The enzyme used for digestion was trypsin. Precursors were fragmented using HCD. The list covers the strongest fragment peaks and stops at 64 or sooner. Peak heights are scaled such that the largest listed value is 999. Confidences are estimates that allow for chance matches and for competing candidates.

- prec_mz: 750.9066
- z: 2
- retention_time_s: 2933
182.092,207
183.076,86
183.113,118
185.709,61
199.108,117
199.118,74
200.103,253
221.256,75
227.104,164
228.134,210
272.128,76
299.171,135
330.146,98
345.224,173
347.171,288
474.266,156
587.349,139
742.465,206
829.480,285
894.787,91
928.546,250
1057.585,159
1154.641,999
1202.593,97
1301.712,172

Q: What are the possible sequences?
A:
1) QAFPEVEILELGR [near certain]

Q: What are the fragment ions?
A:
- y10, 1154.641
- b3, 347.171
- y7, 829.480
- b2, 200.103
- y8, 928.546
- b2-H2O, 182.092
- y3, 345.224
- y11, 1301.712
- internal PE, 227.104
- y9, 1057.585
- y4, 474.266
- y5, 587.349
- internal PE-CO, 199.108
- b3-NH3, 330.146
- b2-NH3, 183.076

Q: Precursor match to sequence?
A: We calculate m/z 750.9065, so the error is +0.2 ppm.

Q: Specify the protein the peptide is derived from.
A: Glycosyl transferase (CT2209, Q8KAF3), residues 53 to 65.

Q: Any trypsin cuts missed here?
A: None.

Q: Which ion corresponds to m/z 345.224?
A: mz=345.224; ion=y3; description=the last 3 residues (LGR), charge 1+